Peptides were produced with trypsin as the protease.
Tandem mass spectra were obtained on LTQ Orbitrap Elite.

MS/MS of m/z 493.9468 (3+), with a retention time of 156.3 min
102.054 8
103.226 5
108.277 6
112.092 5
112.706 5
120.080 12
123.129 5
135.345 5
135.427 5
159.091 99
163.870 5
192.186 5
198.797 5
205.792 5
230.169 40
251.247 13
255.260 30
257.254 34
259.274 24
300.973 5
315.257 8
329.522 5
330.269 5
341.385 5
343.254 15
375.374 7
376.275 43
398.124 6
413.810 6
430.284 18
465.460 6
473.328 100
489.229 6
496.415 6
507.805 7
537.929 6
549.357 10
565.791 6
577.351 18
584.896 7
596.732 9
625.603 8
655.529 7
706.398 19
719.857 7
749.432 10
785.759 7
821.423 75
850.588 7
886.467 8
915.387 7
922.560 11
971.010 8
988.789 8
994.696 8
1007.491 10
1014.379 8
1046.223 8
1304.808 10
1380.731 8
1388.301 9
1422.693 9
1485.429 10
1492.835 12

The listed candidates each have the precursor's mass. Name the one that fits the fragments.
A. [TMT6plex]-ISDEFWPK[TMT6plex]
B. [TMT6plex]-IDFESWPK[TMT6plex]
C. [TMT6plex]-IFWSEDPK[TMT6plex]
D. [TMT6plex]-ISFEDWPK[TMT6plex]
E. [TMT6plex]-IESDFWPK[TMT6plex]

D, that is, [TMT6plex]-ISFEDWPK[TMT6plex]. Matched b and y ions: 6 for A, 5 for B, 4 for C, 8 for D and 5 for E.

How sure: 0.99
Peaks accounted for:
473.328 → y2
159.091 → Imm-W
821.423 → b5
376.275 → y1
230.169 → intact tag
706.398 → b4
430.284 → b2
577.351 → b3
343.254 → b1
120.080 → Imm-F
549.357 → a3
1007.491 → b6
315.257 → a1
102.054 → Imm-E